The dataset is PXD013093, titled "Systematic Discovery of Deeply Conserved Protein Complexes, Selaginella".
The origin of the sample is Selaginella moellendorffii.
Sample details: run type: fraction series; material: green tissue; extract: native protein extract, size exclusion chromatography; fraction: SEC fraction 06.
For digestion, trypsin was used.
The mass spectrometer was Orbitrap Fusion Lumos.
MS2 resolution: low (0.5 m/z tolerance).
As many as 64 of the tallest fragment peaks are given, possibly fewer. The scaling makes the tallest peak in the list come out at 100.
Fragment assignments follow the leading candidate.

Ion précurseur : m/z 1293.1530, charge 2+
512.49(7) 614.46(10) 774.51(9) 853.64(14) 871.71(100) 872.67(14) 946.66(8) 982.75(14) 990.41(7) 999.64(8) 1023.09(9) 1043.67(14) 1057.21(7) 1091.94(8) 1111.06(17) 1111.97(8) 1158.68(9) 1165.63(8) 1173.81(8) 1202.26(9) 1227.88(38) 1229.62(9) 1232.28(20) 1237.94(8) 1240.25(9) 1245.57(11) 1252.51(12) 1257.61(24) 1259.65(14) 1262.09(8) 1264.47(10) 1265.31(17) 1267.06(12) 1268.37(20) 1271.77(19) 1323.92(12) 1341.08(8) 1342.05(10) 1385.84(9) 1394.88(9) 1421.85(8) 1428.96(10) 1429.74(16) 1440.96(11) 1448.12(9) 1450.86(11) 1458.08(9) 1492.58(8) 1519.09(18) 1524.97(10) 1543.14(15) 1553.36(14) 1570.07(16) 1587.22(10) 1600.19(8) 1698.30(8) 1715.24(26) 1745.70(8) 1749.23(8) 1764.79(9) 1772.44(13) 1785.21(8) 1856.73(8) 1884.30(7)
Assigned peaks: y_7 at 774.51, y_8-H2O at 853.64, y_8 at 871.71, y_8 isotope at 872.67, y_9-NH3 at 982.75, y_9 at 999.64, b_10 at 1043.67, b_11 at 1158.68, y_11 at 1227.88, y_23++ at 1229.62, b_12 at 1259.65, b_13-H2O at 1341.08, b_14-NH3 at 1440.96, b_14 at 1458.08, y_14-H2O at 1524.97, y_14 at 1543.14, b_15-NH3 at 1570.07, b_15 at 1587.22, b_16 at 1715.24, y_17 at 1884.30
Putative IDs:
1. QGITSTNIEVDTVVEQPPVQESSK	0.90
Formula: C109H181N29O43
Calculated monoisotopic mass: 2584.2868 Da
Share of listed intensity explained: 42%
Measured neutral mass: 2584.291 Da
Order not shown by the fragments: G2-N7, I8-V10, P18-K24